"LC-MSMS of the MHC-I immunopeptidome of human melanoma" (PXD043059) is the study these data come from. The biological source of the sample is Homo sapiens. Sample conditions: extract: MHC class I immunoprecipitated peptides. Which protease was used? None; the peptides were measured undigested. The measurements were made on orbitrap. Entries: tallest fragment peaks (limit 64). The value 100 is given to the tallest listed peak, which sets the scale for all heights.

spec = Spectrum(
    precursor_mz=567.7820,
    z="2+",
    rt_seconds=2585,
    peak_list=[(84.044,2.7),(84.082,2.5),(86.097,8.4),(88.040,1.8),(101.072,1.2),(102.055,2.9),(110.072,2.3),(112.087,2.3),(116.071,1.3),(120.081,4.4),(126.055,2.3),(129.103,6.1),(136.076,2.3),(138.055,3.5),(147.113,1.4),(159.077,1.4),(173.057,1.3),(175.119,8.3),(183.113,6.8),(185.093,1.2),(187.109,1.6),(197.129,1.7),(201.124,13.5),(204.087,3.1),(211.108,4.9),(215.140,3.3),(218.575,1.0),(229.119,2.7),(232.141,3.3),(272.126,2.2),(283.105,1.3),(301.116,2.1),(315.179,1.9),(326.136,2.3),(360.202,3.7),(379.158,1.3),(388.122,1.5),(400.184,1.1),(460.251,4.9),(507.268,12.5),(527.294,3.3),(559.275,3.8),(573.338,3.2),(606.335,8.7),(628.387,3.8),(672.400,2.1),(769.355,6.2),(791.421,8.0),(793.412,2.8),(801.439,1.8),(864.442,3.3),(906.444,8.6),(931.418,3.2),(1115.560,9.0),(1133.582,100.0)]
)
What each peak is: a2 (201.124), y4 (507.268), y5 (606.335), y8 (906.444), y1 (175.119), y7 (791.421), b2-18 (211.108), Imm-F (120.081), y3 (360.202), y2 (232.141), a1 (102.055), Imm-E-18 (84.044), b2 (229.119), Imm-R-17 (112.087), b3-18 (326.136), VDG internal (272.126), DGQ internal (301.116), Imm-D (88.040), Imm-Q (101.072), VDGQ internal (400.184)
Match: EVDGQVFQGR
Confidence: confident
Formula: C48H75N15O17
Calculated monoisotopic mass: 1133.5465 Da
Share of listed intensity explained: 32%
Cleavages seen: 7 of 9
From protein: Probable RNA-binding protein 19 (RBM19, Q9Y4C8)
Protein positions: 462-471
Organism: Homo sapiens
Residues whose order the peaks leave open: E1-V2, G4-Q5